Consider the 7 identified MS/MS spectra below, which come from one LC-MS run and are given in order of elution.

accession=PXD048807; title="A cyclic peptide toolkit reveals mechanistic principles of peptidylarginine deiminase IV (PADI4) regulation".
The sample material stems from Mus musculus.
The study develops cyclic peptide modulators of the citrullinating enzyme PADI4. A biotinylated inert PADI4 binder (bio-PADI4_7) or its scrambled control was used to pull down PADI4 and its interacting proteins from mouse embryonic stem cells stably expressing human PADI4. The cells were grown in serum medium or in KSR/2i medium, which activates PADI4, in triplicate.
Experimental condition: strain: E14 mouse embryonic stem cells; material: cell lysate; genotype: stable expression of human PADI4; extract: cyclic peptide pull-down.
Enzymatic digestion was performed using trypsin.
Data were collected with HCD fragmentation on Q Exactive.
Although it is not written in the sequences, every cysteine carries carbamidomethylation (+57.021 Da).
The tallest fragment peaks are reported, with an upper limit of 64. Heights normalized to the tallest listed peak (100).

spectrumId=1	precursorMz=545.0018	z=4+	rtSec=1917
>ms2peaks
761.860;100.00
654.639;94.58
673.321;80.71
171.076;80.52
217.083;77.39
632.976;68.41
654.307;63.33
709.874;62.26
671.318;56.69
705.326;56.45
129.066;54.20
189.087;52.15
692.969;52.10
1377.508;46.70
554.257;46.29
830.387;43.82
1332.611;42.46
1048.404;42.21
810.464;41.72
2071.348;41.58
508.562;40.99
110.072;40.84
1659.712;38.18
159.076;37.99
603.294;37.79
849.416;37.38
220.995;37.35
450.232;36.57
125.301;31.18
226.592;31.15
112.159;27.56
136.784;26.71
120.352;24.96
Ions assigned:
m/z 450.232: y4
m/z 705.326: y12 2+
m/z 761.860: y13 2+
m/z 830.387: y14 2+
m/z 654.307: y17 3+
m/z 217.083: b2
m/z 673.321: y12-CH4SO 2+
m/z 189.087: a2
m/z 110.072: imm(H)
m/z 654.639: y17 3+ M+1
Candidate sequences:
1) TDAETHLAEM(ox)RQEAQSTSR 90%

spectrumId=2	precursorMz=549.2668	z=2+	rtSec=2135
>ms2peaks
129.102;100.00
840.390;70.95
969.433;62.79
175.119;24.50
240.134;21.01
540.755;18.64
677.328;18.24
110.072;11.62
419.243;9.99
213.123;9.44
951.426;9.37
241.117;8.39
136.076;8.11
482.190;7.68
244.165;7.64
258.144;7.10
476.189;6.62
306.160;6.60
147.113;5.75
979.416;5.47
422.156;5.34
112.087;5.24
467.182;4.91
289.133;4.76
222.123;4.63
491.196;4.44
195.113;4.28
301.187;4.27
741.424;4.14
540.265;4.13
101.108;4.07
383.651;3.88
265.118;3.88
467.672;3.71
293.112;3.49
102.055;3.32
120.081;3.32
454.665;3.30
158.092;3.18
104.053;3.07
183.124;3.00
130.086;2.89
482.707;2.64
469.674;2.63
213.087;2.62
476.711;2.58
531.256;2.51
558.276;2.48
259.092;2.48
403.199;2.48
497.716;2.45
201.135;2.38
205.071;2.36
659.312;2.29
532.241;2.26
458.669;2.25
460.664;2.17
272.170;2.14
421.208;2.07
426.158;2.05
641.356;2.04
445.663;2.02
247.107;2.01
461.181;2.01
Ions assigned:
m/z 175.119: y1
m/z 306.160: y2
m/z 419.243: y3
m/z 677.328: y5
m/z 840.390: y6
m/z 969.433: y7
m/z 258.144: b2
m/z 421.208: b3
m/z 158.092: y1-NH3
m/z 289.133: y2-NH3
m/z 531.256: y4-NH3
m/z 659.312: y5-H2O
m/z 951.426: y7-H2O
m/z 476.711: y7-NH3 2+
m/z 240.134: b2-H2O
m/z 241.117: b2-NH3
m/z 403.199: b3-H2O
m/z 532.241: b4-H2O
m/z 101.108: a1
m/z 540.265: precursor-H2O 2+
m/z 540.755: precursor-NH3 2+
m/z 259.092: int. EE
m/z 265.118: int. EY-CO
m/z 293.112: int. EY
m/z 422.156: int. EYE
m/z 102.055: imm(E)
m/z 104.053: imm(M)
m/z 112.087: imm(R-NH3)
m/z 136.076: imm(Y)
Candidate sequences:
1) KEYEEIMR 99%

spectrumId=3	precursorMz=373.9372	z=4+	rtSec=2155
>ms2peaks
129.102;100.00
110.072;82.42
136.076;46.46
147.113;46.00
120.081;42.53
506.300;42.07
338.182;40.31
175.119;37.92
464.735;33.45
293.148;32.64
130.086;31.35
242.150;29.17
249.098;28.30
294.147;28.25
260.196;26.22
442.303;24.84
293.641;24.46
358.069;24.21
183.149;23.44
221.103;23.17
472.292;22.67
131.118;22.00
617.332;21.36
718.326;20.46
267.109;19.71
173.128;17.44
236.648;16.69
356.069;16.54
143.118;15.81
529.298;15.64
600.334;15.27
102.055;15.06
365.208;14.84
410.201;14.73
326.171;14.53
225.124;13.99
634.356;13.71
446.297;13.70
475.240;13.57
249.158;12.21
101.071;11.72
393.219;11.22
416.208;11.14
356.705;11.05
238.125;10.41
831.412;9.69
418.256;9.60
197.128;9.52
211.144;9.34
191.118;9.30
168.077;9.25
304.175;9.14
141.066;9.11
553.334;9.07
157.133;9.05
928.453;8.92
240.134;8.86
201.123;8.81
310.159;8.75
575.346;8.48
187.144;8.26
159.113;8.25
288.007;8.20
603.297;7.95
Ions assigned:
m/z 175.119: y1
m/z 338.182: y2
m/z 475.240: y3
m/z 238.125: y3 2+
m/z 603.297: y4
m/z 718.326: y5
m/z 831.412: y6
m/z 416.208: y6 2+
m/z 464.735: y7 2+
m/z 310.159: y7 3+
m/z 293.641: y4-NH3 2+
m/z 168.077: b2-H2O
m/z 410.201: b4-H2O
m/z 101.071: a1
m/z 326.171: int. PLD
m/z 102.055: imm(E)
m/z 110.072: imm(H)
m/z 136.076: imm(Y)
Candidate sequences:
1) QGLEHPLDQHYR 99%

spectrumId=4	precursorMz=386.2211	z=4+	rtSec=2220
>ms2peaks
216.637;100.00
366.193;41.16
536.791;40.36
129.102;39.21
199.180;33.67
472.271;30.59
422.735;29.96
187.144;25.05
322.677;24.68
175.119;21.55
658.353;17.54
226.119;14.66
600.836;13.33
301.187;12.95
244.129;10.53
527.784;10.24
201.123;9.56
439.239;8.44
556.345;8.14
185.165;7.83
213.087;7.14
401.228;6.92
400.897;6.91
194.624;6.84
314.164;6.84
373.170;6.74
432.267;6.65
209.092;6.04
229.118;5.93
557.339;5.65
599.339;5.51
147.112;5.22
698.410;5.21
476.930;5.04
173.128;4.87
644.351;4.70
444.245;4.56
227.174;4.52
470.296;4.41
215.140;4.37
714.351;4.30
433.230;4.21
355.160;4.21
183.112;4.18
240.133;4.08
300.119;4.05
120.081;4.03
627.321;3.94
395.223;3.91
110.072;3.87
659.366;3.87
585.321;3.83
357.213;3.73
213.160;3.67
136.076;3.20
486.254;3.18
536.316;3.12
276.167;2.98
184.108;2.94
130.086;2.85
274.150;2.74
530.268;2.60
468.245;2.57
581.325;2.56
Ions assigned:
m/z 175.119: y1
m/z 432.267: y3
m/z 216.637: y3 2+
m/z 274.150: y4 2+
m/z 644.351: y5
m/z 322.677: y5 2+
m/z 366.193: y6 2+
m/z 422.735: y7 2+
m/z 472.271: y8 2+
m/z 536.791: y9 2+
m/z 600.836: y10 2+
m/z 400.897: y10 3+
m/z 658.353: y11 2+
m/z 439.239: y11 3+
m/z 476.930: y12 3+
m/z 227.174: b2
m/z 470.296: b4
m/z 599.339: b5
m/z 698.410: b6
m/z 530.268: y4-NH3
m/z 627.321: y5-NH3
m/z 314.164: y5-NH3 2+
m/z 714.351: y6-NH3
m/z 527.784: y9-H2O 2+
m/z 581.325: b5-H2O
m/z 199.180: a2
m/z 173.128: int. IS-CO
m/z 183.112: int. IS-H2O
m/z 185.165: int. VI-CO
m/z 201.123: int. IS
m/z 213.087: int. PD
m/z 213.160: int. VI
m/z 229.118: int. ID
m/z 244.129: int. DK
m/z 300.119: int. SPD
m/z 355.160: int. DKE-H2O
m/z 357.213: int. IDK
m/z 373.170: int. DKE
m/z 486.254: int. IDKE
m/z 401.228: y10 3+ M+1
Candidate sequences:
1) LIDKEVISPDTRR 99%

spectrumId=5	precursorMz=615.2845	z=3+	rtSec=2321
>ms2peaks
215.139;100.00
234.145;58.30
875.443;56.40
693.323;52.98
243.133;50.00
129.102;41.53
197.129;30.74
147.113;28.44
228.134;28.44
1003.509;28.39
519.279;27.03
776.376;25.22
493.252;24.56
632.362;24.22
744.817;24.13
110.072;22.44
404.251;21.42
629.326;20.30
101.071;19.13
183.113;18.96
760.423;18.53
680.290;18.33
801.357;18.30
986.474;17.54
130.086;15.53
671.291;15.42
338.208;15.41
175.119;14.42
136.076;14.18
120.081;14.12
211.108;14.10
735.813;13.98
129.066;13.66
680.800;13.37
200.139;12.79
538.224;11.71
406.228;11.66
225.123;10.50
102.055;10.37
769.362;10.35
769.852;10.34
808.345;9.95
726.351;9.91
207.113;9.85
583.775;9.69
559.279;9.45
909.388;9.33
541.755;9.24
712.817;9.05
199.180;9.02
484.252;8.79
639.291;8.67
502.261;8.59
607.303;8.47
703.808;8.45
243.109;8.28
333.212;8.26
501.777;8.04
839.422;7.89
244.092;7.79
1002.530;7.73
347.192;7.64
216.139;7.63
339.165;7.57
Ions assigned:
m/z 147.113: y1
m/z 234.145: y2
m/z 693.323: y7
m/z 808.345: y8
m/z 680.290: y13 2+
m/z 744.817: y14 2+
m/z 801.357: y15 2+
m/z 243.133: b2
m/z 129.102: y1-H2O
m/z 130.086: y1-NH3
m/z 629.326: y7-CH4SO
m/z 671.291: y13-H2O 2+
m/z 712.817: y14-CH4SO 2+
m/z 735.813: y14-H2O 2+
m/z 769.362: y15-CH4SO 2+
m/z 225.123: b2-H2O
m/z 338.208: b3-H2O
m/z 102.055: a1
m/z 215.139: a2
m/z 110.072: imm(H)
Candidate sequences:
1) EILEEGVEHDPGM(ox)SASK 90%
Probably mixed in: LNQDQLDAVSK/2 at m/z 615.82, with b2 228.134, y3 333.212, y4 404.251, y5 519.279, y6 632.362, y7 760.423, y8 875.443, y9 1003.509

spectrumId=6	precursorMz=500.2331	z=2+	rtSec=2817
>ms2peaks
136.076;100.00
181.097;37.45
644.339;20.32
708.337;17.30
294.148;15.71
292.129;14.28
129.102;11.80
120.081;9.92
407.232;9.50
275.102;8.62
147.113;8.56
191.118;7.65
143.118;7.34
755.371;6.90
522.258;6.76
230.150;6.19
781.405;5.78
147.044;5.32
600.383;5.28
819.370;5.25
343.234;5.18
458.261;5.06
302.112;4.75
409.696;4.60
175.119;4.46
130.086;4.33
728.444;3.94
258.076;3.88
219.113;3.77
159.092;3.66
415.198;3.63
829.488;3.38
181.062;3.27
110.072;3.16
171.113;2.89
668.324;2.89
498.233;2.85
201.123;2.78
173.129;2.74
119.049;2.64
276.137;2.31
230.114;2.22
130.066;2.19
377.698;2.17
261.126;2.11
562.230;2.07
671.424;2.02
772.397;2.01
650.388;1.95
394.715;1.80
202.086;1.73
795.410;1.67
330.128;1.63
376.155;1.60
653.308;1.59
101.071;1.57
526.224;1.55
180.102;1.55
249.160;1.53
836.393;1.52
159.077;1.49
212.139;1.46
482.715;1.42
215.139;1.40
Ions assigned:
m/z 147.113: y1
m/z 294.148: y2
m/z 407.232: y3
m/z 522.258: y4
m/z 708.337: y5
m/z 836.393: y6
m/z 292.129: b2
m/z 129.102: y1-H2O
m/z 130.086: y1-NH3
m/z 230.150: y2-CH4SO
m/z 276.137: y2-H2O
m/z 343.234: y3-CH4SO
m/z 458.261: y4-CH4SO
m/z 644.339: y5-CH4SO
m/z 772.397: y6-CH4SO
m/z 819.370: y6-NH3
m/z 409.696: y6-H2O 2+
m/z 275.102: b2-NH3
m/z 261.126: int. IM(ox)
m/z 302.112: int. WD
m/z 376.155: int. DIM(ox)
m/z 415.198: int. WDI
m/z 562.230: int. WDIM(ox)
m/z 101.071: imm(Q)
m/z 136.076: imm(Y)
m/z 159.092: imm(W)
Candidate sequences:
1) YQWDIM(ox)K 99%

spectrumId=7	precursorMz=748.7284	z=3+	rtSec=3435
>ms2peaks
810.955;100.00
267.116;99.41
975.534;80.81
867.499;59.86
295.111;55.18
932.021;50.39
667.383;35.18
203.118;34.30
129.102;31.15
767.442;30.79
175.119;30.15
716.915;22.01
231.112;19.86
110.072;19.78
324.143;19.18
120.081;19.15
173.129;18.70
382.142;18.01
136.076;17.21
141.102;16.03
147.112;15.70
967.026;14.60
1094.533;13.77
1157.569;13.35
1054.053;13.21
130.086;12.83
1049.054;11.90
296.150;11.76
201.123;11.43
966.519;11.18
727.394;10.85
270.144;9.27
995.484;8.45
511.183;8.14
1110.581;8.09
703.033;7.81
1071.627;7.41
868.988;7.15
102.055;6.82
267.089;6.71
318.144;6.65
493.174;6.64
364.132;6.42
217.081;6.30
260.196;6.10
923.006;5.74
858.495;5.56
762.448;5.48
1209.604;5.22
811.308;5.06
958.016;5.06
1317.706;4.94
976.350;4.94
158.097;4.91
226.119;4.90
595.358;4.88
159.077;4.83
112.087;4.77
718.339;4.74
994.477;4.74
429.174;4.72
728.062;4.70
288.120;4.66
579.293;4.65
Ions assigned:
m/z 175.119: y1
m/z 762.448: y6
m/z 595.358: y10 2+
m/z 667.383: y12 2+
m/z 716.915: y13 2+
m/z 767.442: y14 2+
m/z 810.955: y15 2+
m/z 867.499: y16 2+
m/z 932.021: y17 2+
m/z 975.534: y18 2+
m/z 295.111: b2
m/z 382.142: b3
m/z 511.183: b4
m/z 1071.627: y9-NH3
m/z 858.495: y16-H2O 2+
m/z 923.006: y17-H2O 2+
m/z 966.519: y18-H2O 2+
m/z 967.026: y18-NH3 2+
m/z 231.112: b2-CH4SO
m/z 318.144: b3-CH4SO
m/z 364.132: b3-H2O
m/z 493.174: b4-H2O
m/z 267.116: a2
m/z 727.394: precursor-CH4SO 3+
m/z 159.077: int. TG
m/z 173.129: int. LS-CO
m/z 201.123: int. LS
m/z 217.081: int. SE
m/z 102.055: imm(E)
m/z 112.087: imm(R-NH3)
m/z 120.081: imm(F)
m/z 136.076: imm(Y)
Candidate sequences:
1) M(ox)FSELSTVGSTGIRPTYILR 99%